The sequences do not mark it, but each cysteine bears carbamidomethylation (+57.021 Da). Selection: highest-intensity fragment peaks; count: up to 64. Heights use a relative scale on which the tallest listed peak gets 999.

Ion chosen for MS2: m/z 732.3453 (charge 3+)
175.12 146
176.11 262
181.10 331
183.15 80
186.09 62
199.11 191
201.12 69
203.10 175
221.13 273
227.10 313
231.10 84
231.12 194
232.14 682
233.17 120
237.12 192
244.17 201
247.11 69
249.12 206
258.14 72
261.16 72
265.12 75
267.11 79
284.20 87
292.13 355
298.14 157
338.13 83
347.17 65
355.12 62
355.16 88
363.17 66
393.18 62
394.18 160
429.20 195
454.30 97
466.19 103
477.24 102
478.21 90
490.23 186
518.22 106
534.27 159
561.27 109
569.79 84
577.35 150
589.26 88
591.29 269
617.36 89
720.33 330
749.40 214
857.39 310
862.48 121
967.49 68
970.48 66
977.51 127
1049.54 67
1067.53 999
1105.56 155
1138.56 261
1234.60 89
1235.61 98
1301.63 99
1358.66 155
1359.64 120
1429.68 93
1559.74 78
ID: FTYQPEAGYAPIHEIMDGR, confident
Mods: none
Chemical formula: C99H143N25O30S
Bond coverage: 14 of 18
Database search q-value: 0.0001
From protein: Fatty acid synthase subunit beta (MMYC01_208574, A0A175W241)
Taxon: Madurella mycetomatis
Order not shown by the fragments: F1-T2, Y3-E6
Annotation:
175.12: y1
199.11: internal-PE-CO
221.13: a2
227.10: internal-PE
231.10: y4-NH3++
231.12: b2-H2O
232.14: y2
237.12: internal-TY-CO
247.11: internal-TY-H2O
249.12: b2
265.12: internal-TY
267.11: internal-HE
292.13: internal-YQ
298.14: internal-PEA
347.17: y3
355.16: internal-QPE
363.17: internal-AGYA
393.18: internal-TYQ
394.18: b3-H2O
429.20: y7++
477.24: internal-PIHE
478.21: y4
490.23: internal-TYQP
518.22: internal-YQPE
534.27: y9++
569.79: y10++
589.26: internal-PEAGYA
591.29: y5
720.33: y6
857.39: y7
970.48: y8
1067.53: y9
1138.56: y10
1301.63: y11
1358.66: y12
1429.68: y13

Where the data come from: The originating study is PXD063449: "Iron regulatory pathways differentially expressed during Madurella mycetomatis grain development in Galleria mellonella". The material is from Madurella mycetomatis. Recorded for this sample: strain: MM55; material: mycelia; treatment: iron limitation; time: 7 days; medium: iron-deplete yeast nitrogen base with glucose and glutamine, pH 6.5; extract: SDS lysate, FASP tryptic digest. Digestion: trypsin. The measurements used Q Exactive as the mass spectrometer and HCD for fragmentation.